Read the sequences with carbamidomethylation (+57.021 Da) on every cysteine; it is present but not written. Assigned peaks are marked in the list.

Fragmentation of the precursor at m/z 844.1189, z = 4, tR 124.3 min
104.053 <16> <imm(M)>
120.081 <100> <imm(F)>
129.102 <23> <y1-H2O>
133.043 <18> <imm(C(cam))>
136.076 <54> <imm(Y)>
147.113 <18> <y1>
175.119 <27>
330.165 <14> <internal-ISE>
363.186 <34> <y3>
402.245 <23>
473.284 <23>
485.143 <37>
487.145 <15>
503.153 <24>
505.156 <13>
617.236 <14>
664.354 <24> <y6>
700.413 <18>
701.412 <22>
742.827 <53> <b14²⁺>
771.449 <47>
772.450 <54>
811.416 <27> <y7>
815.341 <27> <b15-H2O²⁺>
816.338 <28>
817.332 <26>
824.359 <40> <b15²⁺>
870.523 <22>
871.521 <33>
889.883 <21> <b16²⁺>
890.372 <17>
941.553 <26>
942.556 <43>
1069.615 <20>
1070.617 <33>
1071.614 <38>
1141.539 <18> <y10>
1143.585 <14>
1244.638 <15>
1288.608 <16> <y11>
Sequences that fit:
#1 KSDGVHTIETEDGDYMFCFDNTFSTISEK (90%)
Calculated monoisotopic mass: 3372.4439 Da
Precursor error: +0.8 ppm
Share of listed intensity explained: 44%
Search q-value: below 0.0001
Protein's organism: Mus musculus
Measured neutral mass: 3372.446 Da
Order not fixed by the main ion series: K1-D14, F17-C18, D20-T22, S24-I26, S27-E28

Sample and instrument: The sample is from Mus musculus. Recorded for this sample: genotype: wild type; material: lung; extract: integral membrane fraction (carbonate-extracted); time: adult. enzyme=trypsin.